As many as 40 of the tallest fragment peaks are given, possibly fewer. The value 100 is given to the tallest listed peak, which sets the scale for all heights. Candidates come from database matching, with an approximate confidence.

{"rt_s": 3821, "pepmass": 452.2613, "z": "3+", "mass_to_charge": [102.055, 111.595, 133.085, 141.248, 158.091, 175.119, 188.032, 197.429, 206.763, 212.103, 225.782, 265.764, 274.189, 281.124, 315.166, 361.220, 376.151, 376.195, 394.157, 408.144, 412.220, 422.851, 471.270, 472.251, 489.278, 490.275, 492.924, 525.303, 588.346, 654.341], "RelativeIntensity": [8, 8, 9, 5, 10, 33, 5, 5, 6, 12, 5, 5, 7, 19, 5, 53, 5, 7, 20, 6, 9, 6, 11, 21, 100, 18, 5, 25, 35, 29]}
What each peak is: 175.119 y1 +R, 274.189 y2 +V, 361.220 y3 +S, 489.278 y4 +Q, 588.346 y5 +V, 212.103 b2 +NP, 412.220 b4 +SL, 525.303 b5 +L, 654.341 b6 +E, 158.091 y1-NH3, 471.270 y4-H2O, 472.251 y4-NH3, 281.124 b3-H2O, 315.166 internal VQS, 102.055 imm E, 490.275 y4 iso1
Proposed peptide: NPSLLEIVQSVR
Match probability: 99%
Could also be: none in contention
Calculated mass: 1353.7616 Da
Mass error: +0.3 ppm
Share of listed intensity explained: 80%
Bonds covered: 9 of 11
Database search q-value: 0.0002
Stretches of unproven order: N1-P2, S3-L4

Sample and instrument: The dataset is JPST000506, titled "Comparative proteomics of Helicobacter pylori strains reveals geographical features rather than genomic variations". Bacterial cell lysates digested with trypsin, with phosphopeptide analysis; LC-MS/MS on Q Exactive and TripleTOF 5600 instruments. Sample details: organism: Helicobacter pylori. Digested with trypsin.